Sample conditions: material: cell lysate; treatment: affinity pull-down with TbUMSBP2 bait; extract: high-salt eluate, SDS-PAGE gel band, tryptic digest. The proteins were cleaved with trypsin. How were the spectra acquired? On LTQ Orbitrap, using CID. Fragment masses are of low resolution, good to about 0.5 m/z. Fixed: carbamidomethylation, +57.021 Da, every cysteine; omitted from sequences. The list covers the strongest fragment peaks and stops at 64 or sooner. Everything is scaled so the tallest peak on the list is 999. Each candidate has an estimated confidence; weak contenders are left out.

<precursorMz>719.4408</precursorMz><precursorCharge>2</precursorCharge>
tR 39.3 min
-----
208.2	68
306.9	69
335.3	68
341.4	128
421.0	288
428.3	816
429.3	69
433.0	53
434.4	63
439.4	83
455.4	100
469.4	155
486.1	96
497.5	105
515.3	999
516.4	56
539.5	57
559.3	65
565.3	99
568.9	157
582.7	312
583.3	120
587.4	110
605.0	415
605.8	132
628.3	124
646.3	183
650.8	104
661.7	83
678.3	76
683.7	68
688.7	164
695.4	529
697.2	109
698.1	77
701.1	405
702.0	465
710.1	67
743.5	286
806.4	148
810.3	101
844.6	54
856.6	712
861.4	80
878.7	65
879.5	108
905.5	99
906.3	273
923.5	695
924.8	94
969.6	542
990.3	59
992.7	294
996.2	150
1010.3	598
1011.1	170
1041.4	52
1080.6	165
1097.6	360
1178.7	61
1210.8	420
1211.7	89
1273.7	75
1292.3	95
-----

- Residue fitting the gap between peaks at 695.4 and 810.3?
  The two peaks differ by 114.9; this matches aspartate (D), residue mass 115.0.

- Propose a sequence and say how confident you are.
  VQLQLLDISPALK
How sure: firm, 99%

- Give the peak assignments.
  b3: 341.4
y4: 428.3
y4 isotope: 429.3
b4: 469.4
y5: 515.3
y5 isotope: 516.4
b5-NH3: 565.3
y11++: 605.8
y6: 628.3
b6-NH3: 678.3
b6: 695.4
y7: 743.5
b7: 810.3
y8: 856.6
b8-H2O: 905.5
b8: 923.5
y9: 969.6
b9-H2O: 992.7
y10-NH3: 1080.6
y10: 1097.6
b11: 1178.7
y11: 1210.8
y11 isotope: 1211.7
b12-H2O: 1273.7

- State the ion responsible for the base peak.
  m/z 515.3 is identified as y5, representing the last 5 residues (SPALK), charge 1+.

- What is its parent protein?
  Malate dehydrogenase (Tb11.01.3040, Q383F3), residues 37 to 49.

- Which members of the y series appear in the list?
  y4, y5, y6, y7, y8, y9, y10 and y11.

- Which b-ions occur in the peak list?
  b3, b4, b6, b7, b8 and b11.